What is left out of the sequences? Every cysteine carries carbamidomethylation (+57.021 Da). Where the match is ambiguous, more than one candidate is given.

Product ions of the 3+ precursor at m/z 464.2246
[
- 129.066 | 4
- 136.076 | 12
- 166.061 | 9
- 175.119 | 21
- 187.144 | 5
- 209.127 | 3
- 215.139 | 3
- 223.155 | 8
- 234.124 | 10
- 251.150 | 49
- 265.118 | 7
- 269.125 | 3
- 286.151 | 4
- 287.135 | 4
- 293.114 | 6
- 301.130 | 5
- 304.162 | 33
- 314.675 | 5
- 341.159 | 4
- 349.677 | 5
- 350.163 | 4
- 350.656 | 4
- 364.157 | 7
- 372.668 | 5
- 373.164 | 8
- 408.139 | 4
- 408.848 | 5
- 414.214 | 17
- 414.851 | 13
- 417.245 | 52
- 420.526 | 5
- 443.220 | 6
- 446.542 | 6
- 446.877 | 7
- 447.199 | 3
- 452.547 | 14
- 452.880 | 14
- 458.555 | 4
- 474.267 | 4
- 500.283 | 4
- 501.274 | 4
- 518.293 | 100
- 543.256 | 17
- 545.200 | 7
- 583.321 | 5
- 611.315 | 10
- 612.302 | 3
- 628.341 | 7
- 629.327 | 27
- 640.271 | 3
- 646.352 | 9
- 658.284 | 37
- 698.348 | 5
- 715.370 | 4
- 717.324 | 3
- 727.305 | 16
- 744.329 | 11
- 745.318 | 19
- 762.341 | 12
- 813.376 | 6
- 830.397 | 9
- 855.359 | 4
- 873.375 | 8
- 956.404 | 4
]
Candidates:
1. LHYEDSQTLER: very strong, 99%
PTMs: none; Formula: C59H91N17O22; Calculated monoisotopic mass: 1389.6525 Da; Precursor mass error: -0.3 ppm; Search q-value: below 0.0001; Source protein: NADH-quinone oxidoreductase subunit 1 (nqo1, A0A0D8FWY3); Position in protein: 10-20; Measured neutral mass: 1389.652 Da
Ions assigned:
175.12: y1
304.16: y2
417.25: y3
209.13: y3(2+)
518.29: y4
646.35: y5
251.15: b2
414.21: b3
543.26: b4
658.28: b5
745.32: b6
373.16: b6(2+)
873.38: b7
286.15: y2-H2O
287.14: y2-NH3
500.28: y4-H2O
628.34: y5-H2O
629.33: y5-NH3
314.68: y5-H2O(2+)
715.37: y6-H2O
830.40: y7-H2O
640.27: b5-H2O
727.31: b6-H2O
364.16: b6-H2O(2+)
855.36: b7-H2O
956.40: b8-H2O
223.16: a2
717.32: a6
187.14: internal TL-CO
215.14: internal TL
265.12: internal YE-CO
293.11: internal YE
301.13: internal HY
408.14: internal YED
545.20: internal HYED
136.08: immonium Y

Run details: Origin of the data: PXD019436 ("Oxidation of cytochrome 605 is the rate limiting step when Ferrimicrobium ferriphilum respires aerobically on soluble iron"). Taxonomy: Ferrimicrobium acidiphilum DSM 19497. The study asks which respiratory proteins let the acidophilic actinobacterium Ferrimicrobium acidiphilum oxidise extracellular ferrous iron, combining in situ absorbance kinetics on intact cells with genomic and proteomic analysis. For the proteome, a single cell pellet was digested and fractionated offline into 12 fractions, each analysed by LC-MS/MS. Sample details: strain: DSM 19497; material: cells. Protein digestion was performed with trypsin. MS instrument: Orbitrap Fusion | fragmentation: HCD.